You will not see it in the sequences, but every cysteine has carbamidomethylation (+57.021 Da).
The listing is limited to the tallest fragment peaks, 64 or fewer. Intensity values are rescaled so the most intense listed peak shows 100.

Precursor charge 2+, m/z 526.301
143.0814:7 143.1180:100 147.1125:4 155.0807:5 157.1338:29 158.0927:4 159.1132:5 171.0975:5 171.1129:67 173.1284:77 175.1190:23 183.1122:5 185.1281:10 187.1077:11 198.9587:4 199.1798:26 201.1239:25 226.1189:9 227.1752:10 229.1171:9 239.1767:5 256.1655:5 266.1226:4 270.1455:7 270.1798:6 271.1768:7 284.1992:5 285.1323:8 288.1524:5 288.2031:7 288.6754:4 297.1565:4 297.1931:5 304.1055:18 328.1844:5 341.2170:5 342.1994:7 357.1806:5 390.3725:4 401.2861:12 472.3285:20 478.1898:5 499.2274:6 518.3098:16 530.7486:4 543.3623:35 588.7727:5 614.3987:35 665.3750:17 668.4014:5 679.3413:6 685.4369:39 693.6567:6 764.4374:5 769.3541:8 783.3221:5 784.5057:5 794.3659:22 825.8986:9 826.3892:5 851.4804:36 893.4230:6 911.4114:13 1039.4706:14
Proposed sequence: TVSVFPVFR
Confidence: 0.99
Modifications: none; Molecular formula: C51H78N12O12; Theoretical neutral mass: 1050.5862 Da; Matched intensity: 25%; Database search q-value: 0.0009; Measured neutral mass: 1050.587 Da; Stretches of unproven order: T1-V2, P6-F8
Identified fragments: [(158.0927, "y1-NH3"), (173.1284, "a2"), (175.1190, "y1"), (183.1122, "b2-H2O"), (201.1239, "b2"), (270.1455, "b3-H2O"), (288.1524, "b3"), (518.3098, "y4"), (665.3750, "y5"), (764.4374, "y6"), (851.4804, "y7")]
Likely co-fragmented peptide: LDQPDPGAVAAAAILR, 3+, precursor 526.63. Ions: b2 229.1171, y2 288.2031, y3 401.2861, y5 543.3623, y6 614.3987, y7 685.4369, y8 784.5057, b8 794.3659

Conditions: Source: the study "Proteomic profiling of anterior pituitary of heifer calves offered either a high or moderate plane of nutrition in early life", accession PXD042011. organism=Bos taurus. Conditions of this sample: material: anterior pituitary; time: 21 weeks of age. Digestion protease: trypsin. Fragmentation was carried out by HCD, with Q Exactive HF as the instrument.